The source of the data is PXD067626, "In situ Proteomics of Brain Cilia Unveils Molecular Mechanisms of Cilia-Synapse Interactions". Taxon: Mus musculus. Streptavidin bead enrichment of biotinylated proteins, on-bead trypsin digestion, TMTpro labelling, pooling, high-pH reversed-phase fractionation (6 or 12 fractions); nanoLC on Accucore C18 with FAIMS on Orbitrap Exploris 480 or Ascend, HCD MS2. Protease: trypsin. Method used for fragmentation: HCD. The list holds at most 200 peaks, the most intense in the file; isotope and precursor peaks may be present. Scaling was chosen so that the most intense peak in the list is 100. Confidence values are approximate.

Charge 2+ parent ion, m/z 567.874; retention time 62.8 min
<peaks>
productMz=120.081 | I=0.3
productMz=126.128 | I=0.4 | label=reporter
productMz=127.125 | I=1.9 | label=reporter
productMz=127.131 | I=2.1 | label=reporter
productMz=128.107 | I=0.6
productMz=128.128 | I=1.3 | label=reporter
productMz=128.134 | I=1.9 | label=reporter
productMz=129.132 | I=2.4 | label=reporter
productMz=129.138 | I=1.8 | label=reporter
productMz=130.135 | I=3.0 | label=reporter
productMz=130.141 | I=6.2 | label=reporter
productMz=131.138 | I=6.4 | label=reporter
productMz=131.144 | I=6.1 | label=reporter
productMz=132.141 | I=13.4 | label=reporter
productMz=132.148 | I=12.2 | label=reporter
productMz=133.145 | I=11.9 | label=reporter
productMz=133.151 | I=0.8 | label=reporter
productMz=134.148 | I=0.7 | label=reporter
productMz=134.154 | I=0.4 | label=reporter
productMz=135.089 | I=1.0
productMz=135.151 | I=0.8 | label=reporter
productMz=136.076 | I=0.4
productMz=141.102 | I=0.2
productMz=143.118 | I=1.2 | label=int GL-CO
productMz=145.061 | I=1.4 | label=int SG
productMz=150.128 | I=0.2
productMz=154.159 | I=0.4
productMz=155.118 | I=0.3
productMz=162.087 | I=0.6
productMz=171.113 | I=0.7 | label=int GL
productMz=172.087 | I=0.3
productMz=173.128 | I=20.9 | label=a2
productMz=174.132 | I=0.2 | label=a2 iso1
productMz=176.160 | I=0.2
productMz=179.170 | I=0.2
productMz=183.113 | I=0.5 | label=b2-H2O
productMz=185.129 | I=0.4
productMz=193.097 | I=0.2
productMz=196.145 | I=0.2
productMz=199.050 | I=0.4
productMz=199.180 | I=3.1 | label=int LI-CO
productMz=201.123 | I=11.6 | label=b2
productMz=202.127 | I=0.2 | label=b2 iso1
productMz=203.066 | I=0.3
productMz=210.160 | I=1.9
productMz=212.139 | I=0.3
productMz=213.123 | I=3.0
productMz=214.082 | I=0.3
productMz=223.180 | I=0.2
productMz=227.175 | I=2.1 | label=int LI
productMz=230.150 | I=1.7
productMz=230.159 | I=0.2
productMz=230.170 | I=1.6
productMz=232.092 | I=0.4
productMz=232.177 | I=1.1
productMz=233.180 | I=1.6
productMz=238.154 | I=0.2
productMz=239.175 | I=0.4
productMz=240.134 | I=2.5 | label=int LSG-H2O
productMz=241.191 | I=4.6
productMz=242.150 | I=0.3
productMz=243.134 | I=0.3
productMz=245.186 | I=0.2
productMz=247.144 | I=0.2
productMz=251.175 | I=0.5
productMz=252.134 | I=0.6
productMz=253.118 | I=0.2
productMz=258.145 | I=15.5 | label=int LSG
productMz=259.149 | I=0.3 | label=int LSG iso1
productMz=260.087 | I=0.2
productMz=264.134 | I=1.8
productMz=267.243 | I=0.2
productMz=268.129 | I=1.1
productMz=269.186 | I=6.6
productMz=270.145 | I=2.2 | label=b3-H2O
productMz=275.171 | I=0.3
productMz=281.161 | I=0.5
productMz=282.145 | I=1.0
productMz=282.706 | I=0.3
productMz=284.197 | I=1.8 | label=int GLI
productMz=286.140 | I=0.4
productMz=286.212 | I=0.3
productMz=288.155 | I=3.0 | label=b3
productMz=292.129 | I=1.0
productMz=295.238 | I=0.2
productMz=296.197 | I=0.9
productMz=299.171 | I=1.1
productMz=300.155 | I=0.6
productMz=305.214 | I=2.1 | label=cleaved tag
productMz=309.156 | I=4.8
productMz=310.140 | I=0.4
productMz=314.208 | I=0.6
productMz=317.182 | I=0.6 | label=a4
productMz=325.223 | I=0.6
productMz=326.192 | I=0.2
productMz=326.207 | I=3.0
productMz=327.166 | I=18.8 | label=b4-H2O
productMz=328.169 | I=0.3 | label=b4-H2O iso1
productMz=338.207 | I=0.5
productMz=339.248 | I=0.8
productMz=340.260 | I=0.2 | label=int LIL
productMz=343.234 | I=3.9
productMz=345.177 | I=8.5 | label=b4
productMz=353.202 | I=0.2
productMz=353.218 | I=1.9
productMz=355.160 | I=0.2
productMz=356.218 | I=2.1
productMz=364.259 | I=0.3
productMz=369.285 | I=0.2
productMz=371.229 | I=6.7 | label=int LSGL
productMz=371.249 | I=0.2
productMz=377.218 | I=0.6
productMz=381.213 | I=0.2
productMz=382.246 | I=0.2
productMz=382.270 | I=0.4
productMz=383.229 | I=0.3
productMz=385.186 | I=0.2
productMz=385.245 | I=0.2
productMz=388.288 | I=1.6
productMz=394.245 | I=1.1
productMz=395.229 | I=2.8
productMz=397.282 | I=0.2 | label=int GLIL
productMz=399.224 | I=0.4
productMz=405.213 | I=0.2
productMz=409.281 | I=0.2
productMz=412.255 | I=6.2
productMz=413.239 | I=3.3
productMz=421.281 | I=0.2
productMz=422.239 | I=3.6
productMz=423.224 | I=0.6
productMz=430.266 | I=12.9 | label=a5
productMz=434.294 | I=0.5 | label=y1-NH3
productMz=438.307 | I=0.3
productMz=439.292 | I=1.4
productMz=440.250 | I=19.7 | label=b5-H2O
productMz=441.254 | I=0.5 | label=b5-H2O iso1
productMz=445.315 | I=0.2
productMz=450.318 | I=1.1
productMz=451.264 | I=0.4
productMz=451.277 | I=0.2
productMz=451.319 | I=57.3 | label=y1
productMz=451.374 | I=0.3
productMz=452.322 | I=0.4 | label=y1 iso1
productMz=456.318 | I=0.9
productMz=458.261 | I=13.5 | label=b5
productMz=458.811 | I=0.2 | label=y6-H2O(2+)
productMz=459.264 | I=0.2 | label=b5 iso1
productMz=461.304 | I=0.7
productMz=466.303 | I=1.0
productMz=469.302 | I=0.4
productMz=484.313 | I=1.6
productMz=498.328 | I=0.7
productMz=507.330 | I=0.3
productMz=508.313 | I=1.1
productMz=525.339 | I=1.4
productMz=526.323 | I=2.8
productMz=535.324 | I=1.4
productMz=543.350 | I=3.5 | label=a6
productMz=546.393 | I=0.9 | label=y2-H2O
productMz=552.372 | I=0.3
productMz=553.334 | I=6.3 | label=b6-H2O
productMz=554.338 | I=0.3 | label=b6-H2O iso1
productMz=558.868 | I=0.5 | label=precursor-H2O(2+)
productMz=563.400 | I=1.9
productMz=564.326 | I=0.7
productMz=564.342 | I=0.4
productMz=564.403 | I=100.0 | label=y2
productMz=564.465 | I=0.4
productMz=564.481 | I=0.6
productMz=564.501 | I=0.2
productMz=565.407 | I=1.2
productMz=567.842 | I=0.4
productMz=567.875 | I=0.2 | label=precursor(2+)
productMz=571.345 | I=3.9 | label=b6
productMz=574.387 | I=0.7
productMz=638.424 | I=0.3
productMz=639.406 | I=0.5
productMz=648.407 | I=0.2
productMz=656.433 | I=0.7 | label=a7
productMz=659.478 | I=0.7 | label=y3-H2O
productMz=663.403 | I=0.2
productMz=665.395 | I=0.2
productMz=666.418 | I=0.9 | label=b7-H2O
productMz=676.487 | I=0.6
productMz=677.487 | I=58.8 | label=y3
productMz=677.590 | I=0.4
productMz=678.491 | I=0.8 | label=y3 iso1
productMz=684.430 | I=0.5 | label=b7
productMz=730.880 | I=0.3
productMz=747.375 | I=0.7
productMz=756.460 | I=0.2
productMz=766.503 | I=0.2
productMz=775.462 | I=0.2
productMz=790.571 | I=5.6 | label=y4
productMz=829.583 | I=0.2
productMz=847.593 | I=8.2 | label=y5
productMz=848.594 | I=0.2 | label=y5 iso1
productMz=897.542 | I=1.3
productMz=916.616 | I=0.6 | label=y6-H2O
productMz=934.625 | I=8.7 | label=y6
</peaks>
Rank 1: SLSGLILK(+304.21) (confident, 99%)
Modifications: a TMTpro tag on K8
Chemical formula: C46[13C]7H96N10[15N]2O14
Calculated monoisotopic mass: 1133.7345 Da
Matched intensity: 81%
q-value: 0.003
Observed mass: 1133.733 Da